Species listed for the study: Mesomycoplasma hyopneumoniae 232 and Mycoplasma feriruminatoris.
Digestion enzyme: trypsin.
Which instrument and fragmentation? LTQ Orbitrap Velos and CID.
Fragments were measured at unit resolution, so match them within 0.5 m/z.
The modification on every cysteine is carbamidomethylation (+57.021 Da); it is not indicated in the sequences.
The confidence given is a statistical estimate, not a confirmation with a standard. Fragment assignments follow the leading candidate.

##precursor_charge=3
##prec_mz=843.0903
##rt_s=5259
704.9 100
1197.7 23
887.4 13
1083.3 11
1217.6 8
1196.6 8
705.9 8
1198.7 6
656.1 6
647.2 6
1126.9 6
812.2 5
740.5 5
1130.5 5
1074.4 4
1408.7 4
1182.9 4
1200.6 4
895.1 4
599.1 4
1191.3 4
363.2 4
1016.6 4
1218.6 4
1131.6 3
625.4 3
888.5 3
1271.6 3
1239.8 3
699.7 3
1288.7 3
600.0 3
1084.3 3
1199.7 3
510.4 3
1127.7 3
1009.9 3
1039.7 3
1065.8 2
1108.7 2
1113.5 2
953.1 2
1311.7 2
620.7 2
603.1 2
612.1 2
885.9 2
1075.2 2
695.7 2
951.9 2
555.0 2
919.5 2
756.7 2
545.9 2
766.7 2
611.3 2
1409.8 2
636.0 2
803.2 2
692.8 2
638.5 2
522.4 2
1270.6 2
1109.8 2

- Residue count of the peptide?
  23 residues.

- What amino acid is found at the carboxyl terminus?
  K, that is, lysine.

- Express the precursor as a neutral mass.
  2526.249 Da, i.e. (m/z − 1.00728) × 3.

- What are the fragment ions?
  y3 (363.2); y4 (510.4); b12^2 (620.7); y5 (625.4); b13^2 (656.1); b14^2 (699.7); y6 (740.5); y7 (887.4); y7 M+1 (888.5); b19^2 (1009.9); y8 (1016.6); b10 (1039.7); b20^2 (1083.3); y9-NH3 (1113.5); y9 (1130.5); y9 M+1 (1131.6); y10 (1217.6); y10 M+1 (1218.6); b12 (1239.8); y11 (1288.7)

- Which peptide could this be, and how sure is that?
  #1 KLINSPISSVSLASNEFDDFSEK (prob. 99%)

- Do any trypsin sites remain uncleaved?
  1, on the C-terminal side of K1.

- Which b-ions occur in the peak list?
  b10, b12, b13, b14, b19 and b20.